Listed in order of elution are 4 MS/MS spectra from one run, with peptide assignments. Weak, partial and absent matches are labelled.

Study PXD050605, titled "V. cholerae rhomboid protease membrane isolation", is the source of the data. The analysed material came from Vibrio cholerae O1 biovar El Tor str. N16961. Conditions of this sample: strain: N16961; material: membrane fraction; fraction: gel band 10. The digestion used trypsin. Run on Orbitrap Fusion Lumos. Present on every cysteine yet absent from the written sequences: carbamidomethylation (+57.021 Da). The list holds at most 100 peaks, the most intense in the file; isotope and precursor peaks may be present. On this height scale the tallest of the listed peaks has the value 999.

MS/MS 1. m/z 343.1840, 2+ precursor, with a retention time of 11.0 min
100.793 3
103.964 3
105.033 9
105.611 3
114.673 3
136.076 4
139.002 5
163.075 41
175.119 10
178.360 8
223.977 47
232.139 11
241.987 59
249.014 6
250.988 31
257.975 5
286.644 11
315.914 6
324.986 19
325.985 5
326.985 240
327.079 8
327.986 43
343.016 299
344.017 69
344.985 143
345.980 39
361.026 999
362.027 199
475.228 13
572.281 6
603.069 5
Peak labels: -
Proposed peptide: unidentified

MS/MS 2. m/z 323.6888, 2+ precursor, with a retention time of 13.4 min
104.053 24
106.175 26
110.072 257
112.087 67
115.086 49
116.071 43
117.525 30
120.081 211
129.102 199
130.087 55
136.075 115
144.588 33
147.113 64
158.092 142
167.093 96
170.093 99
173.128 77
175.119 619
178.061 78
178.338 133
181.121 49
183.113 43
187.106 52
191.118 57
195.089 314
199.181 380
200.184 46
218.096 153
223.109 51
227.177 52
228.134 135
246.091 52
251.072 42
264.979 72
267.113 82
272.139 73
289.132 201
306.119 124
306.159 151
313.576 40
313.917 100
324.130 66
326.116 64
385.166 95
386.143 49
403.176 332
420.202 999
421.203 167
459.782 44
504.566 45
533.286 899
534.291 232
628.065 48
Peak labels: -
Proposed peptide: unidentified

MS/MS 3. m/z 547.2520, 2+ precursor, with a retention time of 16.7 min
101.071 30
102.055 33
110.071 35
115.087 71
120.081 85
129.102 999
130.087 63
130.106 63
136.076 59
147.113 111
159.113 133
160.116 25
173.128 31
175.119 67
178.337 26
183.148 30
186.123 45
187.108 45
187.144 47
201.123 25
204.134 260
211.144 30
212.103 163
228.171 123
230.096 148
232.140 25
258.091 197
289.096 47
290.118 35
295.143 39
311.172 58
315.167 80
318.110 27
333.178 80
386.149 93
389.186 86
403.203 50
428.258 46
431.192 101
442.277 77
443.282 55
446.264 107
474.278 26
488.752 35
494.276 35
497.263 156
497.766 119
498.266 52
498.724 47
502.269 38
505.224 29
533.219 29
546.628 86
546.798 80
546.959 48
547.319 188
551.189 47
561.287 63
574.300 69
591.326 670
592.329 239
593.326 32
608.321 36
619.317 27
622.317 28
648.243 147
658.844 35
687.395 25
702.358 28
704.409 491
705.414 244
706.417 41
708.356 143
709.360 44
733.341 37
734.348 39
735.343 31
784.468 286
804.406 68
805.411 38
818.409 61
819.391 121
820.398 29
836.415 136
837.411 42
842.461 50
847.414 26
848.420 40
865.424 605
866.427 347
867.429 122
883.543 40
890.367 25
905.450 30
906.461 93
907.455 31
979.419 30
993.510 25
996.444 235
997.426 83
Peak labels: -
Proposed peptide: unassigned

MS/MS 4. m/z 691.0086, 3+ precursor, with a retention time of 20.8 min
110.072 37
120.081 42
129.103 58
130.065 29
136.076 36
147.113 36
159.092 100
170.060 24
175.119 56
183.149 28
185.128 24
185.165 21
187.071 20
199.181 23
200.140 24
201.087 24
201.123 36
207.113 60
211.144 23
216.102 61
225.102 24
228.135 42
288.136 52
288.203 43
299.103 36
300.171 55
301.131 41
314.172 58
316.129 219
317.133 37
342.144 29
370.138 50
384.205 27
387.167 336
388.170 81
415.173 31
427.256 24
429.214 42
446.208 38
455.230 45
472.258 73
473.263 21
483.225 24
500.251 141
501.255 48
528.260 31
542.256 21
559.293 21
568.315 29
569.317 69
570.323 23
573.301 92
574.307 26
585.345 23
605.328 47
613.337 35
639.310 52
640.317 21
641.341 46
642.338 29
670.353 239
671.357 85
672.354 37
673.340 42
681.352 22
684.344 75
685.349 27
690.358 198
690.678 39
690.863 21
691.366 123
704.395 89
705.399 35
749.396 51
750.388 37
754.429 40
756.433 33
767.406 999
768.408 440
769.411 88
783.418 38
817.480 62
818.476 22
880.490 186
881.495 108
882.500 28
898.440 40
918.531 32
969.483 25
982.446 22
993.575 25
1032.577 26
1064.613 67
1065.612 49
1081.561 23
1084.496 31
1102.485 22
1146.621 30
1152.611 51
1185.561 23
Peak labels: -
Proposed peptide: no peptide assigned
A peptide near this m/z would explain some peaks: WEAILPPPNGTGK (2+), giving 147.113 y1 | 316.129 b2 | 387.167 b3 | 500.251 b4 | 573.301 y6 | 613.337 b5 | 670.353 y7 | 767.406 y8 | 880.490 y9 | 993.575 y10 | 1064.613 y11